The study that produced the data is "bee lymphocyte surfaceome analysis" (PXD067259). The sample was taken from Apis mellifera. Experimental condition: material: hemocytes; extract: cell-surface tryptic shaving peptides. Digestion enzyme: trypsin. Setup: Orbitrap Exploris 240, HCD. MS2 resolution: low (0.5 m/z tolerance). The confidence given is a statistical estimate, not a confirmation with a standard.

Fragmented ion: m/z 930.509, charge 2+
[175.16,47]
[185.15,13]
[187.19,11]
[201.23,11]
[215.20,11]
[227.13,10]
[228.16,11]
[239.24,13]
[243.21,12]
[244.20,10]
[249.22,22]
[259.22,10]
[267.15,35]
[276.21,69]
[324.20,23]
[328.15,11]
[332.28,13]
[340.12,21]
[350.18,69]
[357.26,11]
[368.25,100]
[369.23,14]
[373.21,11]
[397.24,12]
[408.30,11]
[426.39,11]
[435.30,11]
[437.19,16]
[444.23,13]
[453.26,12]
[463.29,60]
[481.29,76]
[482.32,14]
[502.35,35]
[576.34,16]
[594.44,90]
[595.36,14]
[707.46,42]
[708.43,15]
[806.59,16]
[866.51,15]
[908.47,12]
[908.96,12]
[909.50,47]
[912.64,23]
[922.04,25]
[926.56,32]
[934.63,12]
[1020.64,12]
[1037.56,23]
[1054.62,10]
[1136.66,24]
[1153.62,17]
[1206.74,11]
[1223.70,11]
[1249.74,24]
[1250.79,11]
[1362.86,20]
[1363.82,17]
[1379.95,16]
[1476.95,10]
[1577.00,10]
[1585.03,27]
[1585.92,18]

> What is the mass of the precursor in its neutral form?
That works out to 1859.003 Da: (m/z − 1.00728) × 2.

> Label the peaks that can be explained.
175.16: y1; 276.21: y2; 502.35: y4; 926.56: y8; 1054.62: y9; 1153.62: y10; 1379.95: y12; 267.15: b2; 368.25: b3; 481.29: b4; 594.44: b5; 707.46: b6; 806.59: b7; 934.63: b8; 1585.03: b14; 259.22: y2-NH3; 908.47: y8-H2O; 909.50: y8-NH3; 1037.56: y9-NH3; 1136.66: y10-NH3; 1249.74: y11-NH3; 249.22: b2-H2O; 350.18: b3-H2O; 463.29: b4-H2O; 576.34: b5-H2O; 239.24: a2; 340.12: a3; 453.26: a4; 369.23: b3 iso1; 482.32: b4 iso1; 595.36: b5 iso1; 708.43: b6 iso1; 1250.79: y11-NH3 iso1; 1585.92: b14 iso1

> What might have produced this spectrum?
1) [Acetyl]-SHTILLVQPGNRPETR (almost certain)